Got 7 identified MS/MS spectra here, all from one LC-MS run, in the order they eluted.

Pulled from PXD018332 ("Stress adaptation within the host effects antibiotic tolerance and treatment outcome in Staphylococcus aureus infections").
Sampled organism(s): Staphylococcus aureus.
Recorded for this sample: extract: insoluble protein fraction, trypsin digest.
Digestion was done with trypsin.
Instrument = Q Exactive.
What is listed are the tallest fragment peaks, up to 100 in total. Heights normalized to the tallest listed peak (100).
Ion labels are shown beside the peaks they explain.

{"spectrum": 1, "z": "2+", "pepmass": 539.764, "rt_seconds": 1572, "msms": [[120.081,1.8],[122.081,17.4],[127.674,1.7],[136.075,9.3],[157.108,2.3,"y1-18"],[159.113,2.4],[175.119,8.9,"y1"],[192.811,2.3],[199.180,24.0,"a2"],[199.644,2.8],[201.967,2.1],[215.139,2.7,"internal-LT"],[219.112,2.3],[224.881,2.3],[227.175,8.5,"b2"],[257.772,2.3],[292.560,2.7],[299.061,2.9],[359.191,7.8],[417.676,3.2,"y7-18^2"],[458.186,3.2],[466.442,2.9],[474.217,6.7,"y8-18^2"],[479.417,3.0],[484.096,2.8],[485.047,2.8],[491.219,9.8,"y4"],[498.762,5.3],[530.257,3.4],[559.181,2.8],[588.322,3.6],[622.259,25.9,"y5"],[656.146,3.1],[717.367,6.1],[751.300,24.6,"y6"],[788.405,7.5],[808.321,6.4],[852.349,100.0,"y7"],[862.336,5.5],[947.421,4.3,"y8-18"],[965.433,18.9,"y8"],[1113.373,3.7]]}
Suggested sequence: ILTEMNSDR, confident, 99%
Modified residues: none; Formula: C43H75N13O17S

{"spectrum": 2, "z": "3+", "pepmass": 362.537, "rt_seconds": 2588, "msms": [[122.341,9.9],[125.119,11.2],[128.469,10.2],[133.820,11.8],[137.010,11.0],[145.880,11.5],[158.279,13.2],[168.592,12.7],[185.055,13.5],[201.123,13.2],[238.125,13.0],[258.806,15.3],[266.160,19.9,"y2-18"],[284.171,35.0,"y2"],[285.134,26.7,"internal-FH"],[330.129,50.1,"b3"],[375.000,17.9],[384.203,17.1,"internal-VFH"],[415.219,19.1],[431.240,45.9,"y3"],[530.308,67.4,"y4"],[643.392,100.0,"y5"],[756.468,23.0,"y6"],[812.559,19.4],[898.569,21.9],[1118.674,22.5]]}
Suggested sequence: VDDIIVFHK, confident, 99%
Modified residues: none; Formula: C51H80N12O14

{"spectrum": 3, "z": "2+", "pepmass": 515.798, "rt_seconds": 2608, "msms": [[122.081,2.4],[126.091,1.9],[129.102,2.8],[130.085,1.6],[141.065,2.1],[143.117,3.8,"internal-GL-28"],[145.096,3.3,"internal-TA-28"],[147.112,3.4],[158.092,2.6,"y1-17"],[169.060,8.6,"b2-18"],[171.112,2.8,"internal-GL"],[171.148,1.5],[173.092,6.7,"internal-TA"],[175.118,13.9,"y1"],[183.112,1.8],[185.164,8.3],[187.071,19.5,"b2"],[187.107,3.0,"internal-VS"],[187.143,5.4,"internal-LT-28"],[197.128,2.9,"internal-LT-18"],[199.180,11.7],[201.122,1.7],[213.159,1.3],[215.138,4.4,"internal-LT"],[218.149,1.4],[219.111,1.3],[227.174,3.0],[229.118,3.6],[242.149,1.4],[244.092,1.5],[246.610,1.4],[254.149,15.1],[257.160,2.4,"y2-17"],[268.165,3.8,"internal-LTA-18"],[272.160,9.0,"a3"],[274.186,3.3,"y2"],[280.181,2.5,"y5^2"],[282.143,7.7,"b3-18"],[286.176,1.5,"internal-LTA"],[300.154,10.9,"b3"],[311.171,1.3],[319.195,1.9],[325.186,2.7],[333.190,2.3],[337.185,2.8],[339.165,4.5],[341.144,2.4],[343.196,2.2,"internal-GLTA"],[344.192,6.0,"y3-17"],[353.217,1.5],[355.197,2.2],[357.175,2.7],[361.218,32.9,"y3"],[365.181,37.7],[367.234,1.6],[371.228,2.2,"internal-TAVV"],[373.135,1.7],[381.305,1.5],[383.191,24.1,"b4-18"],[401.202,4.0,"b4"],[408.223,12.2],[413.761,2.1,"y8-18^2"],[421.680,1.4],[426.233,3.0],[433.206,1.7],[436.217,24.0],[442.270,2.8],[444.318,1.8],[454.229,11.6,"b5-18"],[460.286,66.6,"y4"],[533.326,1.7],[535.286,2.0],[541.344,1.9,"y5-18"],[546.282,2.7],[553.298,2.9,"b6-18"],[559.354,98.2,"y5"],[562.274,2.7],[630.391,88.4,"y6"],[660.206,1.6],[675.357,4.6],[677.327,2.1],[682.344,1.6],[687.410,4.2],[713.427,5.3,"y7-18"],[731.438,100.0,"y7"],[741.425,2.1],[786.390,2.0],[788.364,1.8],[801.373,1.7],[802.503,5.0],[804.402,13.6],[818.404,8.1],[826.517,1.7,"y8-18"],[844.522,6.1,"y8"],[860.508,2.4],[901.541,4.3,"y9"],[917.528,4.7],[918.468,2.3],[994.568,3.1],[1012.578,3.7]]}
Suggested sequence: EGLTAVVSVR, confident, 99%
Modified residues: none; Formula: C44H79N13O15

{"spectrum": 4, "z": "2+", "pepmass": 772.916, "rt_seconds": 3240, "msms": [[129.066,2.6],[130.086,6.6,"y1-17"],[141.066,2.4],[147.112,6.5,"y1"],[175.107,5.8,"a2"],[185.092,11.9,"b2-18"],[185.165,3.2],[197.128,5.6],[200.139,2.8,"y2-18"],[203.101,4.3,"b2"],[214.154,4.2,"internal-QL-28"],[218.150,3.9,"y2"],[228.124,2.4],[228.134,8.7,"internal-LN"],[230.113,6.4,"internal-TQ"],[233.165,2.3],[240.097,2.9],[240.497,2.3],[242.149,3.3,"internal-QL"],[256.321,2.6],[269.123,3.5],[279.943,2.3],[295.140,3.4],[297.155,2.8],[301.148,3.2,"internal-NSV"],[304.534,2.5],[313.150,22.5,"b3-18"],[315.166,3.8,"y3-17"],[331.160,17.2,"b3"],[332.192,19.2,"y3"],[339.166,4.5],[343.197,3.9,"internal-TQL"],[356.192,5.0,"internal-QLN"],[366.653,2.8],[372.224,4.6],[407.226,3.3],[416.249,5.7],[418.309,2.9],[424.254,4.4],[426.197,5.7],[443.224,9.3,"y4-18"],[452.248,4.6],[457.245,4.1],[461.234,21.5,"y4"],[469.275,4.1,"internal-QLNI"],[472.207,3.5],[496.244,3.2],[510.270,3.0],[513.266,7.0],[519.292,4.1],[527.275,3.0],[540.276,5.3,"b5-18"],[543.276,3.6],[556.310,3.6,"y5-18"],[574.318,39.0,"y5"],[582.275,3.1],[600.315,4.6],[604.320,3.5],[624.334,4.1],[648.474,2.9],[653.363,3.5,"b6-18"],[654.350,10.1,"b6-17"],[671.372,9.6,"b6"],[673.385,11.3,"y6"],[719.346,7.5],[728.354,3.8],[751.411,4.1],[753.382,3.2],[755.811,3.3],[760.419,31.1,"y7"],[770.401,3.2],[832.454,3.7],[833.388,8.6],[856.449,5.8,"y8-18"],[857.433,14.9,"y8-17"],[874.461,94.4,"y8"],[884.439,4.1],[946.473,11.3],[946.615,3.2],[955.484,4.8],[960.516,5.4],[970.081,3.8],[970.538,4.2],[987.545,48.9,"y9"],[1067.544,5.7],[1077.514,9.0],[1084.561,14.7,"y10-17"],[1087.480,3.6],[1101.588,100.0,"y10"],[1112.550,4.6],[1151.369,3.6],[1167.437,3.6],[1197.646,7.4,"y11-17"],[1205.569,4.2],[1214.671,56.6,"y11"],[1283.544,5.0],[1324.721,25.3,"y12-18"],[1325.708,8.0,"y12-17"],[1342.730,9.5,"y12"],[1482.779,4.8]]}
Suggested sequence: TTQLNINSVIENAK, confident, 99%
Modified residues: none; Formula: C65H113N19O24

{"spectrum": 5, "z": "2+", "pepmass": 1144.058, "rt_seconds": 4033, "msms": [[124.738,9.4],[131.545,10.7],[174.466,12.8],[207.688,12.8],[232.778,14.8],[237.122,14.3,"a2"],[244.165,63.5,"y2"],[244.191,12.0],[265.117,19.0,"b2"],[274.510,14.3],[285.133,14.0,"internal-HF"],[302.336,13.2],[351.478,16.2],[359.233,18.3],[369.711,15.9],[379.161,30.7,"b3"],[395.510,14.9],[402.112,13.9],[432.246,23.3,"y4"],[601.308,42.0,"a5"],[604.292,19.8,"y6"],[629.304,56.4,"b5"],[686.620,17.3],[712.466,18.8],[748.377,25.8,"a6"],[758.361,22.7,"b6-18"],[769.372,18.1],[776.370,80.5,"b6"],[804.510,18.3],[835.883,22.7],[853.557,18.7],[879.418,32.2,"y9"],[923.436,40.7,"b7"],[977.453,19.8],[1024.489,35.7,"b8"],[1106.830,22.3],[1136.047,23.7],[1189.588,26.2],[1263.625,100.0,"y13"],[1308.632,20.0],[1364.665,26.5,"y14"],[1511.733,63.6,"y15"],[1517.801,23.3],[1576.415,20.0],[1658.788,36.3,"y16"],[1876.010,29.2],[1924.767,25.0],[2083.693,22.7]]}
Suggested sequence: TYNLHFFTPSSIGAFGDSTPK, confident, 99%
Modified residues: none; Formula: C106H151N25O32

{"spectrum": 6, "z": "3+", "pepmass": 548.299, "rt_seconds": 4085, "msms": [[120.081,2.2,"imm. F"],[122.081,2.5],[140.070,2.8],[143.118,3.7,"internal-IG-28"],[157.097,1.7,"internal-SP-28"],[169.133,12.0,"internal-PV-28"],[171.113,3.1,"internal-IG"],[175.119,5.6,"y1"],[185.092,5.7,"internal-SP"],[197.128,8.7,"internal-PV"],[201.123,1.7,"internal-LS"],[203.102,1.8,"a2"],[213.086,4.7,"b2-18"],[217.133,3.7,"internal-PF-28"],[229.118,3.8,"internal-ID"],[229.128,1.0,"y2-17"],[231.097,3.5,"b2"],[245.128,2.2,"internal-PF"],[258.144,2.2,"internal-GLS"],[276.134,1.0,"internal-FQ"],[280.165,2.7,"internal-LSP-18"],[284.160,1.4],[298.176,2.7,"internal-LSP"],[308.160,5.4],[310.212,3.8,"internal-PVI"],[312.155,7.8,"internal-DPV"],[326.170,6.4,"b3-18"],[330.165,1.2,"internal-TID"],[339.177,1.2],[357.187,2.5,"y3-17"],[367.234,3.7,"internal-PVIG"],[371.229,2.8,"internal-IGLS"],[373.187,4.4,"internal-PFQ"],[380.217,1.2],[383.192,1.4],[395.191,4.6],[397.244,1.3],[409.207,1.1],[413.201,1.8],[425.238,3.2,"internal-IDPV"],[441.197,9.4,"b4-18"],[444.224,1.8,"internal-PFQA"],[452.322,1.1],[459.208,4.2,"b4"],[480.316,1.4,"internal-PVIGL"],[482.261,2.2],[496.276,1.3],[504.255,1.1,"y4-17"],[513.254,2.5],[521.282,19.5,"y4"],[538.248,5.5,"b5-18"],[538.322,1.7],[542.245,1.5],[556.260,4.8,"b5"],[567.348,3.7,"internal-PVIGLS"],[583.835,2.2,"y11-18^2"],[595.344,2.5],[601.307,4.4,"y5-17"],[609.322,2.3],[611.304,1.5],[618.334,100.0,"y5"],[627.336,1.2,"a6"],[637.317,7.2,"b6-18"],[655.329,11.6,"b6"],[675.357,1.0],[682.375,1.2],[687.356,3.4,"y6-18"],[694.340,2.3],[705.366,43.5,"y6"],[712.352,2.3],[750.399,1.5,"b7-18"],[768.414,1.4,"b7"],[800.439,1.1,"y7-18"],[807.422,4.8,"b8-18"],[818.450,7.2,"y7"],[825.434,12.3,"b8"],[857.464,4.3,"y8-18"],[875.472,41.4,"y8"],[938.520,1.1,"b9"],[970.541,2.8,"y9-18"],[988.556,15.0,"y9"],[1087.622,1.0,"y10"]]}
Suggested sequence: ETIDPVIGLSPFQAR, confident, 99%
Modified residues: none; Formula: C74H119N19O23

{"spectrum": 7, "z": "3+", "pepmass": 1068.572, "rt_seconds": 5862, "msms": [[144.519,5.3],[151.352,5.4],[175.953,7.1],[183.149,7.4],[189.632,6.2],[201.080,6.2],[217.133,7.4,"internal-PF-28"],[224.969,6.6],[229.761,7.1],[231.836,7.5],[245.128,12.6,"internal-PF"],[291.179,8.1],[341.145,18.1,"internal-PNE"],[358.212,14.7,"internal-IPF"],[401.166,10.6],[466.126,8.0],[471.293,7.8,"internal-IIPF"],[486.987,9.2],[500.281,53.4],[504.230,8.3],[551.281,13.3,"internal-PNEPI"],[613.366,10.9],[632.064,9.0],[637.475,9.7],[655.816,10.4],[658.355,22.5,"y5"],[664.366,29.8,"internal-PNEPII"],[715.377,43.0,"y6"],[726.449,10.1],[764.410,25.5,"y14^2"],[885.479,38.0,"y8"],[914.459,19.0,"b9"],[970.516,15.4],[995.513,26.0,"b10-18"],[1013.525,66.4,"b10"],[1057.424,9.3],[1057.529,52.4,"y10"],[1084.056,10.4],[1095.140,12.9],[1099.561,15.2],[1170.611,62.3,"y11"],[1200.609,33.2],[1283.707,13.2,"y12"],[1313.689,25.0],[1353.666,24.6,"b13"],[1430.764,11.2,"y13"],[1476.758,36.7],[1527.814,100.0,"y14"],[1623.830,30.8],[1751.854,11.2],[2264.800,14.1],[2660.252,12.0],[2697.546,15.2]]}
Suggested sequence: ITQGTEGLNVPNEPIIPFIIGDGIGPDIWK, fairly confident, 90%
Modified residues: none; Formula: C148H231N35O44
Probable second peptide in the scan: DVADIFYLTEEDLLPLDR, charge 2, m/z 1069.04; its peaks: 401.166 b4; 500.281 y4; 613.366 y5; 726.449 y6; 970.516 y8; 1099.561 y9; 1200.609 y10; 1313.689 y11; 1476.758 y12; 1623.830 y13